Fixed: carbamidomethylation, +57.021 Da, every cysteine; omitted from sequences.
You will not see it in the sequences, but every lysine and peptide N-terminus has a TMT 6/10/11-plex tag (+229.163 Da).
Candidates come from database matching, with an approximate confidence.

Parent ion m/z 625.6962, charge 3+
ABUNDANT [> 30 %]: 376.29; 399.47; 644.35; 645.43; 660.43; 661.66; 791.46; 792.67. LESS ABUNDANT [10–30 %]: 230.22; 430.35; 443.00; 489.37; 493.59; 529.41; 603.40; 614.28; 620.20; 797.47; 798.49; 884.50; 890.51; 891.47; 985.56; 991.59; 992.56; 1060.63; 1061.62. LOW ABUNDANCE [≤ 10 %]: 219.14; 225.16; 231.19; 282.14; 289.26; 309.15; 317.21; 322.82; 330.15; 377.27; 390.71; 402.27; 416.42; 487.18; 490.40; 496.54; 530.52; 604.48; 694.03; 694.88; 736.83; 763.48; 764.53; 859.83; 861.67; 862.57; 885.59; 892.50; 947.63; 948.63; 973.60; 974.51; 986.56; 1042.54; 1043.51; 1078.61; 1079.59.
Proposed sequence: SIVDFVTSHGNIK (0.99)
Modifications: only the fixed ones
Elemental formula: C79[13C]8H141N19[15N]2O24
Monoisotopic mass: 1874.0667 Da
Precursor error: +0.0 ppm
Matched intensity: 75%
Backbone bonds with an ion: 12 of 12
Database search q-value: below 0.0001
Source protein: Carboxypeptidase A1 (Cpa1, Q7TPZ8)
Location: 288-300
Taxon: Mus musculus
Neutral mass: 1874.067 Da
Order taken from the database: none
Assigned peaks:
- y4, 660.43
- b4, 644.35
- b5, 791.46
- y5^2, 399.47
- b4+i, 645.43
- y1, 376.29
- b6, 890.51
- y3, 603.40
- y2, 489.37
- b6+i, 891.47
- b2, 430.35
- y5, 797.47
- b3, 529.41
- b8-H2O, 1060.63
- b7, 991.59
- b8-H2O+i, 1061.62
- y7, 985.56
- y6, 884.50
- y6^2, 443.00
- y7^2, 493.59
- y5+i, 798.49
- b7+i, 992.56
- b1, 317.21
- b11^2, 694.03
- b8, 1078.61
- b7-H2O, 973.60
- y3+i, 604.48
- y1+i, 377.27
- b8+i, 1079.59
- y7+i, 986.56
- y6+i, 885.59
- a5, 763.48
- b7^2, 496.54
- a2, 402.27
- b3+i, 530.52
- b7-H2O+i, 974.51
- y2+i, 490.40
- a1, 289.26

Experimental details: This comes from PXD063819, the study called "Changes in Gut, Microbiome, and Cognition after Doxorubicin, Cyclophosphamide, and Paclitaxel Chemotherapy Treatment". Organism(s): Mus musculus. The proteins were cleaved with trypsin. Note that the instrument was Orbitrap Eclipse. Fragments were measured at unit resolution, so match them within 0.5 m/z.